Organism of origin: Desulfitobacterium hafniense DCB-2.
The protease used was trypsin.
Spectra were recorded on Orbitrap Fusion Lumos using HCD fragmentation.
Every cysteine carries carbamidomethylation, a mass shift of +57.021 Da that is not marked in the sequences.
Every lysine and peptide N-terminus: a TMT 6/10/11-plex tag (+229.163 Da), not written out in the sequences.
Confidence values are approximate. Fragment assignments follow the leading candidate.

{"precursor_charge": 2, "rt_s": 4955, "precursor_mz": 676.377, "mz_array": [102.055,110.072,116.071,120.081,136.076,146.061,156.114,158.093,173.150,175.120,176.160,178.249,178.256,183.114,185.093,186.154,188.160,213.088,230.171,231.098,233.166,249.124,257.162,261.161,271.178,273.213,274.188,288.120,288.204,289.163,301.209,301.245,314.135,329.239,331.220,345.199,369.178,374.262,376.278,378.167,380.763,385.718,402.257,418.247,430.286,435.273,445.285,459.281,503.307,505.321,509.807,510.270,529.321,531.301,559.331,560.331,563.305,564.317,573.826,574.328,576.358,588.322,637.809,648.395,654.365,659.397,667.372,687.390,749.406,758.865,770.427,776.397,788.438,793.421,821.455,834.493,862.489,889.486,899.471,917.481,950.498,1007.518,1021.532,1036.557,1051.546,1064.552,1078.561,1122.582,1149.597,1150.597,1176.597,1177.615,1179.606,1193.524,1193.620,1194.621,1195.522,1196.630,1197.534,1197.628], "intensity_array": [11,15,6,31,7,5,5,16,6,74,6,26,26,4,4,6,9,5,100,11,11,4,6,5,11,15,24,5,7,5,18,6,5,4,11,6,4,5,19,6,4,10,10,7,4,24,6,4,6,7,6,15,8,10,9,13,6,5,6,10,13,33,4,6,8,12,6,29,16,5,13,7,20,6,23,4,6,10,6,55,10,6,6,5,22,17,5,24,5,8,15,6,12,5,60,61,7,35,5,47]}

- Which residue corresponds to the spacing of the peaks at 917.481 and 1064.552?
  A gap of 147.071 fits phenylalanine (F), residue mass 147.068.

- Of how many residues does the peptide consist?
  Residue count: 10.

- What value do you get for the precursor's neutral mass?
  1350.739 Da, i.e. (m/z − 1.00728) × 2.

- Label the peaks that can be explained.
  102.06 -> imm E | 120.08 -> imm F | 158.09 -> y1-NH3 | 175.12 -> y1 | 230.17 -> intact tag | 271.18 -> y2-NH3 | 273.21 -> a1 | 288.12 -> internal-TEG | 288.20 -> y2 | 301.21 -> b1 | 374.26 -> a2 | 378.17 -> internal-TEF | 402.26 -> b2 | 418.25 -> y3-NH3 | 435.27 -> y3 | 503.31 -> a3 | 531.30 -> b3 | 560.33 -> a4 | 564.32 -> y4 | 588.32 -> b4 | 659.40 -> a5 | 667.37 -> prec-H2O(2+) | 687.39 -> b5 | 770.43 -> b6-H2O | 788.44 -> b6 | 821.46 -> y7 | 889.49 -> a7 | 899.47 -> b7-H2O | 917.48 -> b7 | 950.50 -> y8 | 1036.56 -> a8 | 1051.55 -> y9 | 1064.55 -> b8

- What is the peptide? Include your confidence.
  ATEGVTEFIR - near certain, 99%